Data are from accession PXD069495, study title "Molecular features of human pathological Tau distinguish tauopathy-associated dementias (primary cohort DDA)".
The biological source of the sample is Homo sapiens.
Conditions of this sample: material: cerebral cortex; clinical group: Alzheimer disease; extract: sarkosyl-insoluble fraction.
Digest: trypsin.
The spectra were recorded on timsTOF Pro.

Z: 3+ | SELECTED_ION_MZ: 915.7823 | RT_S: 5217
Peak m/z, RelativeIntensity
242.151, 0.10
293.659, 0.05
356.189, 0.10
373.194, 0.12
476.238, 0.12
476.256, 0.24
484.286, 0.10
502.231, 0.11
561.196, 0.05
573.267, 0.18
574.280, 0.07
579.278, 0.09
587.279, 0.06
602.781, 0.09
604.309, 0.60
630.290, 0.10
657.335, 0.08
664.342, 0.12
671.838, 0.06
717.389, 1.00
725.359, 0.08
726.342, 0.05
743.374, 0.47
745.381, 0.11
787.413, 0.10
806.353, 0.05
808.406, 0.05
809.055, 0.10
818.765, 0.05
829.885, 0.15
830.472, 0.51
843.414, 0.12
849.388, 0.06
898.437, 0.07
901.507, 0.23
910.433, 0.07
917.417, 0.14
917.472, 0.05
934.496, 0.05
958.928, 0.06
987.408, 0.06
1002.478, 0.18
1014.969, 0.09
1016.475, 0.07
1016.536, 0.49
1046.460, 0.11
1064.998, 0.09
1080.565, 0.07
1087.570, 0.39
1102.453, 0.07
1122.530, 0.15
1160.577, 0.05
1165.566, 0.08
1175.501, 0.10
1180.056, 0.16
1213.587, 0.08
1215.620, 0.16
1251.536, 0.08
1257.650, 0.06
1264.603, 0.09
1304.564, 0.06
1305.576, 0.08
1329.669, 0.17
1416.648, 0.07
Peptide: LQMEAGLC(+71.04)EEQLNQADALLQSDVR
ID confidence: 99%
Other candidates: -
Monoisotopic mass: 2744.3109 Da | Share of listed intensity explained: 63% | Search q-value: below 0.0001 | Organism: Homo sapiens | Residues whose order the peaks leave open: L1-Q2, Q11-L12, S21-R24
Interpreted peaks: {"242.151": "b2", "356.189": "int(QLN)", "373.194": "b3", "476.238": "y4", "502.231": "b4", "561.196": "int(C(+71.04)EEQ)", "573.267": "b5", "587.279": "y5-17", "604.309": "y5", "630.290": "b6", "717.389": "y6", "725.359": "b7-18", "726.342": "b7-17", "743.374": "b7", "830.472": "y7", "901.507": "y8", "917.417": "b8", "1016.536": "y9", "1046.460": "b9", "1087.570": "y10", "1122.530": "y20^2", "1175.501": "b10", "1215.620": "y11", "1329.669": "y12", "1416.648": "b12"}